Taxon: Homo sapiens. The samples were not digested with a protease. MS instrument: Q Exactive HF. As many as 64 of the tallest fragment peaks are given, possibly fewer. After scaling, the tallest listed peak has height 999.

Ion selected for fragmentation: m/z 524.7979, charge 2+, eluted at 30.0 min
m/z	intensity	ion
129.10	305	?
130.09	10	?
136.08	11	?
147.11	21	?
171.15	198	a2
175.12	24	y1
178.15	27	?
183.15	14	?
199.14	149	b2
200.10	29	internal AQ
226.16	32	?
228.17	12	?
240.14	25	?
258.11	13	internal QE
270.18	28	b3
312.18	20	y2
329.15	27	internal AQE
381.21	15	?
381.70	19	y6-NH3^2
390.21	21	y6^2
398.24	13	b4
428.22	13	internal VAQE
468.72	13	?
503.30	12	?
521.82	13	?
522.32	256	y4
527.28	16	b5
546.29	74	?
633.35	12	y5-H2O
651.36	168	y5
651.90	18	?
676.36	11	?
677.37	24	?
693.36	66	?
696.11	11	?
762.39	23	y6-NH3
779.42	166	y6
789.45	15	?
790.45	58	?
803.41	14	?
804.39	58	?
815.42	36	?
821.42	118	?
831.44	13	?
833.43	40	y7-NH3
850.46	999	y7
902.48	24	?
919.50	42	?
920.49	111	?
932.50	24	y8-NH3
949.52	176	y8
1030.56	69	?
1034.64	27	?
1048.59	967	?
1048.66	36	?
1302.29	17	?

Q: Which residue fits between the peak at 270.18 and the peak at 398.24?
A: The interval measures 128.06 and matches glutamine (Q), residue mass 128.06.

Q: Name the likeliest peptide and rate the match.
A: VVAQEPLHR (99%)

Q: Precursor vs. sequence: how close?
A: Computed m/z 524.7985, giving -1.2 ppm error.